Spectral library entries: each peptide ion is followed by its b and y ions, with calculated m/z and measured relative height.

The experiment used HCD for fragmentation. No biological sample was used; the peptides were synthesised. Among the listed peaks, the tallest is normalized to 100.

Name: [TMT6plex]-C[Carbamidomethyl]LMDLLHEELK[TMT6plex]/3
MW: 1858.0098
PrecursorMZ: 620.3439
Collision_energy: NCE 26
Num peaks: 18
376.276 29 y1
442.756 100 y5++
489.360 35 y2
499.298 10 y6++
503.285 2 b2
555.840 46 y7++
556.793 66 b7++
613.353 2 y8++
618.402 52 y3
621.315 66 b8++
685.836 52 b9++
735.415 4 y10++
742.378 22 b10++
747.445 76 y4
749.352 42 b4
862.436 29 b5
884.504 19 y5
975.520 69 b6

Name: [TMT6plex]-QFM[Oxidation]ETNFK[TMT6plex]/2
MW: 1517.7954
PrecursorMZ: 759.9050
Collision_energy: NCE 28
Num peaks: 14
358.229 100 b1
376.276 42 y1
505.297 40 b2
523.344 31 y2
637.387 36 y3
652.333 7 b3
738.435 43 y4
781.375 8 b4
867.477 24 y5
882.423 5 b5
996.466 7 b6
1014.513 6 y6
1143.534 8 b7
1161.581 13 y7

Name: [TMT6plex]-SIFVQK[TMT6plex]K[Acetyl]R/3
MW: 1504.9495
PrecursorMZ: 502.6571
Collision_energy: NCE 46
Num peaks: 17
175.119 77 y1
317.202 92 b1
345.224 9 y2
351.745 3 y3++
415.774 3 y4++
430.286 100 b2
465.308 3 y5++
538.843 6 y6++
577.355 65 b3
581.373 5 b6++
595.385 7 y7++
676.423 33 b4
702.482 4 y3
804.482 10 b5
830.541 5 y4
929.609 7 y5
1076.678 7 y6

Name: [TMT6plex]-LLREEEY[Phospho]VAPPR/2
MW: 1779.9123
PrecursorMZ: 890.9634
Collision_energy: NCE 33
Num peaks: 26
175.119 29 y1
272.172 14 y2
343.254 13 b1
369.224 100 y3
440.262 22 y4
456.338 11 b2
500.287 4 b6++
539.330 4 y5
612.439 13 b3
621.802 11 b7++
663.298 5 y10++
671.336 12 b8++
706.855 29 b9++
719.840 9 y11++
741.482 14 b4
782.360 22 y6
803.908 6 b11++
870.525 20 b5
911.402 11 y7
999.567 21 b6
1040.445 7 y8
1169.487 6 y9
1242.597 5 b7
1341.665 16 b8
1412.702 50 b9
1606.808 5 b11